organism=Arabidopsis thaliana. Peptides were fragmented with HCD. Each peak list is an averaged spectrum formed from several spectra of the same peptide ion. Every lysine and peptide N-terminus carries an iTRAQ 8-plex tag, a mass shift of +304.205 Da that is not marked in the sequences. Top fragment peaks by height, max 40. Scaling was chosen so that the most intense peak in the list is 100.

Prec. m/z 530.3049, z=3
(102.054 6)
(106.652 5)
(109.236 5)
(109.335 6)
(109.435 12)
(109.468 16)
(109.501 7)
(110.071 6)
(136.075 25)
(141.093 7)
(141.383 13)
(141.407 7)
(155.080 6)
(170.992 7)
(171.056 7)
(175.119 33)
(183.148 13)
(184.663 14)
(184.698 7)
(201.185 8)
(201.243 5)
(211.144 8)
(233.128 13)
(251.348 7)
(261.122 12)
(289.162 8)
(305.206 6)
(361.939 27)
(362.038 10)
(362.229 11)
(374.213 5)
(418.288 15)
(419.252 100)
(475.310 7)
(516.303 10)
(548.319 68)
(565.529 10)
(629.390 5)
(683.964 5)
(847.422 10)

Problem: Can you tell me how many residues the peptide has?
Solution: 11 residues in total.

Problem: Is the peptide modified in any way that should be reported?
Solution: Nope.

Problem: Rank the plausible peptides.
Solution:
- NPILPSDPYLR | almost certain, 99%

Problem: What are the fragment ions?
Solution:
immonium Y	136.075
y1	175.119
PI-CO internal	183.148
PI internal	211.144
PY-CO internal	233.128
PY internal	261.122
cleaved tag	305.206
b1	419.252
b2	516.303
y4	548.319
b3	629.390
y7	847.422

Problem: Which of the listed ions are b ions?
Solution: b1, b2 and b3.

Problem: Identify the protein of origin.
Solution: Glutathione S-transferase U19 (GSTU19, Q9ZRW8), residues 82 to 92.